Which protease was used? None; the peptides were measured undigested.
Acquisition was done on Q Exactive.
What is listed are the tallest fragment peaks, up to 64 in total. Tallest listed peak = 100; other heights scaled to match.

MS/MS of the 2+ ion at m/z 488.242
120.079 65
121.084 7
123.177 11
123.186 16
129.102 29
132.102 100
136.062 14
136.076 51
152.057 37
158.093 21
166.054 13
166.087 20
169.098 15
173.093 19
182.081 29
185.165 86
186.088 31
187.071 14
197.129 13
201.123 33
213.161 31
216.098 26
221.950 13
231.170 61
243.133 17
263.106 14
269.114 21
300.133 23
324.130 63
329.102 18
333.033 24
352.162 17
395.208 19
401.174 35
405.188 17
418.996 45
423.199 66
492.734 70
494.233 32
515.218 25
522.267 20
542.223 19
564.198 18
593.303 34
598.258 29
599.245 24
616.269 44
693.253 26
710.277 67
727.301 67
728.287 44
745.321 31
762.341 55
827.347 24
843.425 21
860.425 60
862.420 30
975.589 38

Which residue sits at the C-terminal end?
L/I (leucine or isoleucine).

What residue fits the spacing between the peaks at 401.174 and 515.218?
Gap 114.044: asparagine (N), residue mass 114.043.

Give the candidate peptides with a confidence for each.
1) NANTNTEVL [0.99]

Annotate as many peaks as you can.
ion	m/z
y1	132.102
a2	158.093
b2	186.088
y2-H2O	213.161
y2	231.170
b3	300.133
b4	401.174
b5	515.218
b6-H2O	598.258
b6-NH3	599.245
b6	616.269
b7-H2O	727.301
b7-NH3	728.287
b7	745.321
b8-NH3	827.347
y8-H2O	843.425

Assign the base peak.
m/z 132.102: y1, the last residue (L), charge 1+.

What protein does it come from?
Charged multivesicular body protein 4b (CHMP4B, Q9H444), residues 98 to 106 (shared; other genes: 1).

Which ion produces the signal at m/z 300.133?
At m/z 300.133: b3, corresponding to the first 3 residues (NAN), charge 1+.